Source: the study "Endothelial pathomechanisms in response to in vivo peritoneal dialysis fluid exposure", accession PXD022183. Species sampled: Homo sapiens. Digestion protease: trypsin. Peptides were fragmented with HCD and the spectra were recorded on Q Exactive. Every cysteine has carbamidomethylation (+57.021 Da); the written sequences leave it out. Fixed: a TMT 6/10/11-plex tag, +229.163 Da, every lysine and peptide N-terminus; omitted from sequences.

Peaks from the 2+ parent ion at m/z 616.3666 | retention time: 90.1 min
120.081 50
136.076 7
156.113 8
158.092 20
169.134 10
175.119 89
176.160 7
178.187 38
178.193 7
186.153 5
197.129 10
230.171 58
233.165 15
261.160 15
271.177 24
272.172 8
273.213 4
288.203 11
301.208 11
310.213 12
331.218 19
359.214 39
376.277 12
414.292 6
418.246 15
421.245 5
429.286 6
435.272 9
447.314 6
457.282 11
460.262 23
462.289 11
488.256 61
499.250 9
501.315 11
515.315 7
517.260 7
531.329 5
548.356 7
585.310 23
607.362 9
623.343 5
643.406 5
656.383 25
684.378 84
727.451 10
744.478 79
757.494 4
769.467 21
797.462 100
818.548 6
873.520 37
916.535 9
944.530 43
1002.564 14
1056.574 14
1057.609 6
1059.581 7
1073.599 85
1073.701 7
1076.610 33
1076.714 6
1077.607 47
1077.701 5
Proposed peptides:
1) EEPVLFLR - 0.99
Calculated mass: 1230.7175 Da
Intensity explained: 70%
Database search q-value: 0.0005
Peak assignments: 797.462: b5; 175.119: y1; 684.378: b4; 744.478: y6; 488.256: b2; 230.171: tag ion; 120.081: imm. F; 944.530: b6; 359.214: b1; 873.520: y7; 656.383: a4; 271.177: y2-17; 460.262: a2; 585.310: b3; 769.467: a5; 158.092: y1-17; 331.218: a1; 418.246: y3-17; 261.160: LF internal; 233.165: LF-28 internal; 310.213: PVL internal; 288.203: y2; 457.282: PVLF internal; 169.134: PV-28 internal; 727.451: y6-17; 197.129: PV internal; 435.272: y3; 916.535: a6; 607.362: precursor-18^2+; 548.356: y4; 1057.609: b7; 531.329: y4-17